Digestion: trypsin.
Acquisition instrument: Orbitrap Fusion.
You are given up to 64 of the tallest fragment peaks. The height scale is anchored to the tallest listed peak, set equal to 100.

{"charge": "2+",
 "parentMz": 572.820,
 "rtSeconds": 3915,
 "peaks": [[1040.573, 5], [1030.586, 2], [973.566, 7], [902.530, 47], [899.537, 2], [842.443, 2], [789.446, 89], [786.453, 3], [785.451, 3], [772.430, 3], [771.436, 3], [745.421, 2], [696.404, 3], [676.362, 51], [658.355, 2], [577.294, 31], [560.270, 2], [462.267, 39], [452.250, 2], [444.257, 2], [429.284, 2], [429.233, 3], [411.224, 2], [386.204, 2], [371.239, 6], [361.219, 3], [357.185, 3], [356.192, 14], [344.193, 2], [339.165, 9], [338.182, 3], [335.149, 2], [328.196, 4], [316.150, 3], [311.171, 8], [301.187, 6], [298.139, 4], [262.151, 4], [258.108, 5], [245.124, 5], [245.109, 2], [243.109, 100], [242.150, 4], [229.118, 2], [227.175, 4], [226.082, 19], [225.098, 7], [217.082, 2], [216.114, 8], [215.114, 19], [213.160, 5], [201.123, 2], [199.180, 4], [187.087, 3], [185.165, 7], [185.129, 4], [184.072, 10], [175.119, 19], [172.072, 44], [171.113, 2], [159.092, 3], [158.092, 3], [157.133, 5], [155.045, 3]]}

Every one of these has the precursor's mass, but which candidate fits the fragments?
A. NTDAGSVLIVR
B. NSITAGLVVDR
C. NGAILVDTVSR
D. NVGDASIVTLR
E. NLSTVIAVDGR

Candidate C: NGAILVDTVSR. The counts of b and y ions that match are 2 for A, 3 for B, 13 for C, 2 for D and 2 for E.

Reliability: 0.99
Annotated peaks: 155.045 [b2-NH3], 157.133 [int AI-CO], 158.092 [y1-NH3], 172.072 [b2], 175.119 [y1], 185.129 [int AI], 185.165 [int LV-CO], 199.180 [int IL-CO], 201.123 [int TV], 213.160 [int LV], 215.114 [a3], 217.082 [int DT], 225.098 [b3-H2O], 226.082 [b3-NH3], 227.175 [int IL], 242.150 [int GAI], 243.109 [b3], 245.124 [y2-NH3], 262.151 [y2], 298.139 [int VDT-H2O], 316.150 [int VDT], 328.196 [a4], 338.182 [b4-H2O], 339.165 [b4-NH3], 344.193 [y3-NH3], 356.192 [b4], 361.219 [y3], 429.233 [int LVDT], 444.257 [y4-H2O], 452.250 [b5-NH3], 462.267 [y4], 560.270 [y5-NH3], 577.294 [y5], 658.355 [y6-H2O], 676.362 [y6], 771.436 [y7-H2O], 789.446 [y7], 902.530 [y8], 973.566 [y9], 1030.586 [y10]